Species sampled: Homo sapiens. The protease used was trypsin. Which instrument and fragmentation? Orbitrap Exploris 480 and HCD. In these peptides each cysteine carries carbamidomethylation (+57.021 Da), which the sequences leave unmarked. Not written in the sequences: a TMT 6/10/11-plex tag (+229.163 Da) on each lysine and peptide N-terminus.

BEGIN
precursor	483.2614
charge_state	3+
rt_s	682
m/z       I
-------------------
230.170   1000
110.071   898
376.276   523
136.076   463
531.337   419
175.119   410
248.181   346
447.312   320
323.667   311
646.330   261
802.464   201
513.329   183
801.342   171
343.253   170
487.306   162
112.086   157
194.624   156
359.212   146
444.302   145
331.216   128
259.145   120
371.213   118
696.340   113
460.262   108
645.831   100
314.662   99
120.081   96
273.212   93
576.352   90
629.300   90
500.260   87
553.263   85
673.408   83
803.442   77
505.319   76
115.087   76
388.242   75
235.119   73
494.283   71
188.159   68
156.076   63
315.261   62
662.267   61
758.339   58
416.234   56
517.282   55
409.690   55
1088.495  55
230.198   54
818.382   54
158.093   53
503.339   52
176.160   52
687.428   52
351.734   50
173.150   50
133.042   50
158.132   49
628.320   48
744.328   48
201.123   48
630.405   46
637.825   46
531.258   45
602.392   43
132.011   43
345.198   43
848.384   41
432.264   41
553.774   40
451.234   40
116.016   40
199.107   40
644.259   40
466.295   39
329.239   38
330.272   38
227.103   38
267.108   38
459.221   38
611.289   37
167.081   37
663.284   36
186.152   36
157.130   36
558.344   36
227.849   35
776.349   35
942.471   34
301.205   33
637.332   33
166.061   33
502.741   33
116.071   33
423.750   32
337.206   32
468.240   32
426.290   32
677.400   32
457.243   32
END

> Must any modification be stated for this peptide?
No modification to report.

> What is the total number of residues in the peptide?
Its length is 11 residues.

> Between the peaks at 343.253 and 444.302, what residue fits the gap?
Difference 101.049, in line with threonine (T) (residue mass 101.048).

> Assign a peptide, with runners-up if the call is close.
- ITSVGDEEGRR, 99%

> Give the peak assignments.
  112.086 Imm-R-NH3
  158.093 y1-NH3
  175.119 y1
  194.624 y3²⁺
  230.170 intact tag
  259.145 y4²⁺
  314.662 y5-H2O²⁺
  315.261 a1
  323.667 y5²⁺
  331.216 y2
  343.253 b1
  371.213 y3-NH3
  388.242 y3
  409.690 y7²⁺
  426.290 b2-H2O
  444.302 b2
  459.221 y8²⁺
  500.260 y4-NH3
  502.741 y9²⁺
  503.339 a3
  513.329 b3-H2O
  517.282 y4
  531.337 b3
  553.263 y10²⁺
  628.320 y5-H2O
  629.300 y5-NH3
  630.405 b4
  637.332 b10²⁺
  646.330 y5
  687.428 b5
  744.328 y6-NH3
  801.342 y7-NH3
  818.382 y7
  1088.495 y10-NH3

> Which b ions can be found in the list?
b1, b2, b3, b4, b5 and b10.

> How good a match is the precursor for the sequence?
Theory gives m/z 483.2616; the error is then -0.4 ppm.

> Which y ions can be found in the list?
y1, y2, y3, y4, y5, y7, y8, y9 and y10.